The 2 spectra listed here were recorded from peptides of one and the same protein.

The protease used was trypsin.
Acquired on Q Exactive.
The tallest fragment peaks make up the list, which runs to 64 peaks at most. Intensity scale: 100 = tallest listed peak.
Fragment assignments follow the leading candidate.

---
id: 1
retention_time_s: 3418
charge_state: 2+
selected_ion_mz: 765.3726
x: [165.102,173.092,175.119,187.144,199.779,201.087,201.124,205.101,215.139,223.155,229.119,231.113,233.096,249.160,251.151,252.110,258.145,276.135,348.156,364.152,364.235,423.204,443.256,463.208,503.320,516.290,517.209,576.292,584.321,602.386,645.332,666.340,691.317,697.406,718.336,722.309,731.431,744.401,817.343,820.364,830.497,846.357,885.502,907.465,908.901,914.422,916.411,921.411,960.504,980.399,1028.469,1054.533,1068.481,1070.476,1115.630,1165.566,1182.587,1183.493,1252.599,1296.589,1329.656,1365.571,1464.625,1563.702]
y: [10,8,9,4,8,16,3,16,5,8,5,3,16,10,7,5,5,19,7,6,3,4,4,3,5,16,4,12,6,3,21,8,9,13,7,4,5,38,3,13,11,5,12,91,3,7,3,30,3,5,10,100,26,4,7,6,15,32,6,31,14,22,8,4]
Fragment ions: 175.119 = y1 +R | 516.290 = y4 +NNI | 645.332 = y5 +E | 744.401 = y6 +V | 907.465 = y7 +Y | 1054.533 = y8 +F | 1182.587 = y9 +Q | 1329.656 = y10 +F | 201.087 = b2 +AE | 348.156 = b3 +F | 1165.566 = y9-NH3 | 173.092 = a2 | 201.124 = int VE-CO | 229.119 = int VE | 276.135 = int FQ | 423.204 = int FQF
What it could be:
1. AEFQFYVENNIR 0.99
Probably mixed in: HNMILGHESC[Carbamidomethyl]GEVVEVGSLVK/3 at m/z 765.38, with 252.110 = b2 | 503.320 = y5 | 602.386 = y6 | 666.340 = b6 | 731.431 = y7 | 830.497 = y8 | 1115.630 = y11 | 1365.571 = b12 | 1563.702 = b14

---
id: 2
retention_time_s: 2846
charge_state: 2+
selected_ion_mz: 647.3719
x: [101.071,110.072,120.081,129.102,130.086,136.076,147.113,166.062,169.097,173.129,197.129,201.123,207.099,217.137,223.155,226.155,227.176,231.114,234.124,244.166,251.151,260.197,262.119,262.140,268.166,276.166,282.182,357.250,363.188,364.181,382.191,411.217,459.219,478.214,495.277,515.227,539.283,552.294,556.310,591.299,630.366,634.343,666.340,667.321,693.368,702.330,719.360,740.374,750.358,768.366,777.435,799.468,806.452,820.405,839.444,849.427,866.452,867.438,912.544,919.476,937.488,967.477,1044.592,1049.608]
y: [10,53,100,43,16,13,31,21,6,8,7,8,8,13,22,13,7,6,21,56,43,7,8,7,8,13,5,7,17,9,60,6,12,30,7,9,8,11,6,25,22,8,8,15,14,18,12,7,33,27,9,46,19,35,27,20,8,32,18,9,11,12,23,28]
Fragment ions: 147.113 = y1 +K | 244.166 = y2 +P | 357.250 = y3 +L | 799.468 = y8 | 912.544 = y9 +I | 1049.608 = y10 +H | 382.191 = b3 +MIH | 495.277 = b4 +I | 552.294 = b5 +G | 666.340 = b6 +N | 866.452 = b8 +LS | 937.488 = b9 +A | 129.102 = y1-H2O | 130.086 = y1-NH3 | 226.155 = y2-H2O | 364.181 = b3-H2O | 849.427 = b8-NH3 | 919.476 = b9-H2O | 217.137 = a2 | 282.182 = int ALP | 110.072 = immonium H
What it could be:
1. MIHIGNLSALPK 0.99

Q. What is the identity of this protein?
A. Isoprenyl transferase (ispU, A0A0B7GW85, Treponema phagedenis).

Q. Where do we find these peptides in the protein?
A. AEFQFYVENNIR (81-92), MIHIGNLSALPK (93-104).

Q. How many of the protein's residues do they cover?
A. 24 of 226 residues covered (11%).